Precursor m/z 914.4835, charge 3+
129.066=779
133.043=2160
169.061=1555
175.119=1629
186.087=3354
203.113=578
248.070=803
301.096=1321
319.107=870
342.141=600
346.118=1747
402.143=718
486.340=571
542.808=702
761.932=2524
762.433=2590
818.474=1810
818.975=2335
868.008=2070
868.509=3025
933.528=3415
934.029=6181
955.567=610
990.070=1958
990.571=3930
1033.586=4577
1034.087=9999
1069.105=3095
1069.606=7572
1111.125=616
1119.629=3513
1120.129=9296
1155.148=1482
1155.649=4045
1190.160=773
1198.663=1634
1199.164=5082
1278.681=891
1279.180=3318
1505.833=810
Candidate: GQC[+57.0215]SATASLMVLPLVEEPSREVVLR (99%)
PTMs: carbamidomethylation on C3 | Error: +1.3 ppm | Matched intensity: 76% | Source protein: Titin (TTN, Q8WZ42) | Position in protein: 34140-34164 | Species: Homo sapiens | Order not fixed by the main ion series: G1-Q2, P13-E16, P18-E21, V22-L24
Labelled peaks:
133.043: Imm-C(cam)
169.061: b2-NH3
175.119: y1
186.087: b2
301.096: internal C[+57.0215]SA-H2O
319.107: internal C[+57.0215]SA
346.118: b3
486.340: y4
542.808: y9^2
761.932: y13^2
762.433: y13^2 M+1
818.474: y14^2
818.975: y14^2 M+1
868.008: y15^2
868.509: y15^2 M+1
933.528: y16^2
934.029: y16^2 M+1
955.567: y8
990.070: y17^2
990.571: y17^2 M+1
1033.586: y18^2
1034.087: y18^2 M+1
1069.105: y19^2
1069.606: y19^2 M+1
1111.125: y20-NH3^2
1119.629: y20^2
1155.148: y21^2
1190.160: y22-NH3^2
1198.663: y22^2
1278.681: y23^2
1505.833: y13-NH3

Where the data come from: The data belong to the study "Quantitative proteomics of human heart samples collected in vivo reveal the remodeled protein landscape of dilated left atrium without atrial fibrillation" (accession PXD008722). Species: Homo sapiens. Conditions of this sample: material: right atrium biopsy; clinical group: mitral valve regurgitation; fraction: 4. Proteolysis was carried out with trypsin. Mass spectrometer: Q Exactive. Fragmentation method: HCD.